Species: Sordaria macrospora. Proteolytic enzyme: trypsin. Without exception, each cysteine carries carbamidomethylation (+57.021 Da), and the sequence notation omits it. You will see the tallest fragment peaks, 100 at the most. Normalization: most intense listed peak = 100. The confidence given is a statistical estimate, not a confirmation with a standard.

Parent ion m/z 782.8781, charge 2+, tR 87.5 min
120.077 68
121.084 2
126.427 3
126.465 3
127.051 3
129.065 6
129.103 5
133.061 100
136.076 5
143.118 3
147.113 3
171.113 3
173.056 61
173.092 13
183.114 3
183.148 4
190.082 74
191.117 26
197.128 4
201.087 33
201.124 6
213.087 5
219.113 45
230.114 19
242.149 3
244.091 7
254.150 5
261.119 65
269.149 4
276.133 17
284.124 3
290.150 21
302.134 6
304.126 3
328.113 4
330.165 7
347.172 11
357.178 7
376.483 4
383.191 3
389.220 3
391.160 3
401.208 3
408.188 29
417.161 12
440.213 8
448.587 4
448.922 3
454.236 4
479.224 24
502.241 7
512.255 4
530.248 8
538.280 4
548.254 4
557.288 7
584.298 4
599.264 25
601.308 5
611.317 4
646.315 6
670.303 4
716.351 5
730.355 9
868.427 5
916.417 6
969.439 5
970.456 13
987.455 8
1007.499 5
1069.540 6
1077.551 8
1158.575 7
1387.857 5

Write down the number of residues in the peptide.
It has 16 residues.

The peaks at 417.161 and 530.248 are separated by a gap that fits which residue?
Measured gap 113.087 versus residue mass 113.084: a match to leucine or isoleucine (L/I).

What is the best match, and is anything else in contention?
AETDLSLADAVAFAGN
Chance of being right: 0.99

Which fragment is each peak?
129.065 is internal AG, 133.061 is y1, 143.118 is internal AV-CO, 171.113 is internal AV, 173.056 is y2-NH3, 173.092 is a2, 183.114 is internal LS-H2O, 190.082 is y2, 191.117 is internal AF-CO, 201.087 is b2, 201.124 is internal LS, 219.113 is internal AF, 242.149 is internal AVA, 244.091 is y3-NH3, 261.119 is y3, 276.133 is internal FAG, 284.124 is b3-H2O, 290.150 is internal AFA, 302.134 is b3, 330.165 is internal TDL, 347.172 is internal AFAG, 357.178 is internal ADAV, 389.220 is internal AVAF, 391.160 is y4-NH3, 408.188 is y4, 417.161 is b4, 479.224 is y5, 530.248 is b5, 599.264 is b6-H2O, 730.355 is b7, 916.417 is b9, 987.455 is b10

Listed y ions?
y1, y2, y3, y4 and y5.